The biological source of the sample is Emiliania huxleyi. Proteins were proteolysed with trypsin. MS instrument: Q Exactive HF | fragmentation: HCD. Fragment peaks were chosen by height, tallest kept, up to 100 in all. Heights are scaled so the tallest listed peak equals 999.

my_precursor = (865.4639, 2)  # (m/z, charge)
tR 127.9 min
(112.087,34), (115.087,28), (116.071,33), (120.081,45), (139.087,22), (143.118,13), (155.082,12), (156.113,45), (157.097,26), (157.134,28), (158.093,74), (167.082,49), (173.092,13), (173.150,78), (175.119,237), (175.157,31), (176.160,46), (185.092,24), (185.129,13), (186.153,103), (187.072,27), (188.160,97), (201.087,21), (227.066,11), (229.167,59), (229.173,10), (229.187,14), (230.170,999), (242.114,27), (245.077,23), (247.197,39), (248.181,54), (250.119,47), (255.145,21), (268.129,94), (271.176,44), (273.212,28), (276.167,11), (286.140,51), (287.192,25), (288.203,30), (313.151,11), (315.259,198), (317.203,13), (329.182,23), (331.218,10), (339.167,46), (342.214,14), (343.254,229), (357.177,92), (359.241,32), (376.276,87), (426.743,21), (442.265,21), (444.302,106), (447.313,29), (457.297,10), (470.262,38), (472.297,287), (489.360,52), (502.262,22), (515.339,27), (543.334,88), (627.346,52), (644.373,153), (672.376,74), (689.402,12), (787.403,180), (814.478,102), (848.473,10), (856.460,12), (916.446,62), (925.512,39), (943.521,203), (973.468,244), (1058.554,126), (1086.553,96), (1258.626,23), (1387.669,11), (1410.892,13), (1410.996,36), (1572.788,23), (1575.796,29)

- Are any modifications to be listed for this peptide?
  Yes (a TMT 6/10/11-plex tag on the N-terminus).

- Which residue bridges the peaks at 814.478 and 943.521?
  A difference of 129.043 is observed; it matches glutamate (E), residue mass 129.043.

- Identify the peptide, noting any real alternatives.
  [TMT6plex]-LEAEDEGIPSTAIR [99%]

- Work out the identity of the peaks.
  imm(R-17) 112.09
int(TA-18) 155.08
int(PS-28) 157.10
int(AI-28) 157.13
y1-17 158.09
int(PS-18) 167.08
int(TA) 173.09
y1 175.12
int(PS) 185.09
int(AI) 185.13
int(EG) 187.07
int(EA) 201.09
int(ED-18) 227.07
whole tag 230.17
int(ED) 245.08
int(PST-18) 268.13
y2-17 271.18
int(PST) 286.14
y2 288.20
a1 315.26
y3-17 342.21
b1 343.25
int(PSTA) 357.18
y3 359.24
a2 444.30
int(PSTAI) 470.26
b2 472.30
a3 515.34
b3 543.33
y6-17 627.35
y6 644.37
b4 672.38
b5 787.40
y8 814.48
precursor-18^2+ 856.46
b6 916.45
y9-18 925.51
y9 943.52
b7 973.47
y10 1058.55
b8 1086.55
y12 1258.63
y13 1387.67

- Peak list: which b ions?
  b1, b2, b3, b4, b5, b6, b7 and b8.

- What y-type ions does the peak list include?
  y1, y2, y3, y6, y8, y9, y10, y12 and y13.